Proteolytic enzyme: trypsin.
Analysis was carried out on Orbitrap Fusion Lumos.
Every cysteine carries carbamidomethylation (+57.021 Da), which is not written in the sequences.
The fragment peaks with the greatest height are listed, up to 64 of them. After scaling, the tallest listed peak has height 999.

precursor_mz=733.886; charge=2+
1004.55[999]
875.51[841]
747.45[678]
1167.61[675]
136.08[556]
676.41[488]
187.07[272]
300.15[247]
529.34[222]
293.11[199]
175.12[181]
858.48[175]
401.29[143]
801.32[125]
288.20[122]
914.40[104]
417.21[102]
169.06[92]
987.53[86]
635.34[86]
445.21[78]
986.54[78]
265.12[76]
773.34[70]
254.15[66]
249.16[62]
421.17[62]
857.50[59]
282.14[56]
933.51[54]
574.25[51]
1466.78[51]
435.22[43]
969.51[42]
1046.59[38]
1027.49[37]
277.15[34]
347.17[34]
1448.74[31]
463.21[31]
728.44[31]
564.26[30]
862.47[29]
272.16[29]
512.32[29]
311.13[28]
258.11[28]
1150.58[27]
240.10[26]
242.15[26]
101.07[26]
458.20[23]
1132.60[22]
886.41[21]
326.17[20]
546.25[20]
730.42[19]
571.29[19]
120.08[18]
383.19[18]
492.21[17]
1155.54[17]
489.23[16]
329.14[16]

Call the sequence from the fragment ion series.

Charge 2+ and m/z 733.886 put the neutral mass of the precursor at 1465.757 Da.

The y series goes from the C-terminus, and its starting value is water plus a proton (19.018):
y1 175.12: +156.10 = R
y2 288.20: +113.08 = L/I
y3 401.29: +113.09 = L/I
y4 529.34: +128.05 = Q
y5 676.41: +147.07 = F
y6 747.45: +71.04 = A
y7 875.51: +128.06 = Q
y8 1004.55: +129.04 = E
y9 1167.61: +163.06 = Y
Spacing between the final y ion and MH+: 299.15 = a gap that could be L/I + W

b ladder, starting at 1.007 for a proton, read from the N-terminus:
b? 187.07: +186.06 = a gap that could be W, or A + D, or E + G
b? 300.15: +113.08 = L/I
b? 463.21: +163.06 = Y

Partial sequence: [186.06 Da]LYEQAFQLLR. L = Leu or Ile.

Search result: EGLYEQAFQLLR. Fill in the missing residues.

The gap of 186.06 is EG, calculated 186.064.
Calculated mass 1465.757 Da; observed 1465.757 Da.

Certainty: firm
Assignments:
- imm. Q, 101.07
- imm. F, 120.08
- imm. Y, 136.08
- b2-H2O, 169.06
- y1, 175.12
- b2, 187.07
- int EQ-H2O, 240.10
- int QL, 242.15
- int LY-CO, 249.16
- int EQ, 258.11
- int YE-CO, 265.12
- a3, 272.16
- int LY, 277.15
- b3-H2O, 282.14
- y2, 288.20
- int YE, 293.11
- b3, 300.15
- int EQA-H2O, 311.13
- int EQA, 329.14
- int QAF, 347.17
- y3, 401.29
- int YEQ, 421.17
- a4, 435.22
- b4-H2O, 445.21
- b4, 463.21
- int YEQA, 492.21
- y4-NH3, 512.32
- y4, 529.34
- b5-H2O, 574.25
- y5, 676.41
- y6-NH3, 730.42
- y6, 747.45
- b7-H2O, 773.34
- y7-NH3, 858.48
- y7, 875.51
- y8-H2O, 986.54
- y8-H2O M+1, 987.53
- y8, 1004.55
- y9-NH3, 1150.58
- y9, 1167.61